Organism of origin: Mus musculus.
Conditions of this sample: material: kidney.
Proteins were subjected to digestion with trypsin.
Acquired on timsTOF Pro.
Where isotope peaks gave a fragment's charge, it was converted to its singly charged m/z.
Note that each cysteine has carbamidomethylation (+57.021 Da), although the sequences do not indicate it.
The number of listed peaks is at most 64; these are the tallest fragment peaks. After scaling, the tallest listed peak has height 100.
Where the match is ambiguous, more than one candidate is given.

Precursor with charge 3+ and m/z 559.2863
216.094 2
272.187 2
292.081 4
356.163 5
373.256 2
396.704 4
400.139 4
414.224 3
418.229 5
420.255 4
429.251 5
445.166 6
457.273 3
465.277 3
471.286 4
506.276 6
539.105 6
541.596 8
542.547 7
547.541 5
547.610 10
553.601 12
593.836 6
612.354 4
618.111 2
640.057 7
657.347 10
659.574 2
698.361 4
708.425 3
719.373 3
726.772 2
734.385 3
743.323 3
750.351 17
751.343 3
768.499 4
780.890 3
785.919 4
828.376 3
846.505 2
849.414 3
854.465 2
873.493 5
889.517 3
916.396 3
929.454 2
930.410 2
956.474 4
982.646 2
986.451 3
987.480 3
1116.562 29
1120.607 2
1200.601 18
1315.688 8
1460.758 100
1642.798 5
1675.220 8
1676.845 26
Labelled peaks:
506.28: y4
750.35: y6
849.41: y7
1200.60: y9
657.35: y10 2+
1460.76: y11
216.09: b2
414.22: b6 2+
785.92: y12-H2O 2+
553.60: prec-NH3 3+
612.35: int. FLK[+86.0368]H
Proposed peptide: SQFLK[+86.0368]HVDEFSPR - 80%; something else - 20%
Observed mass: 1674.837 Da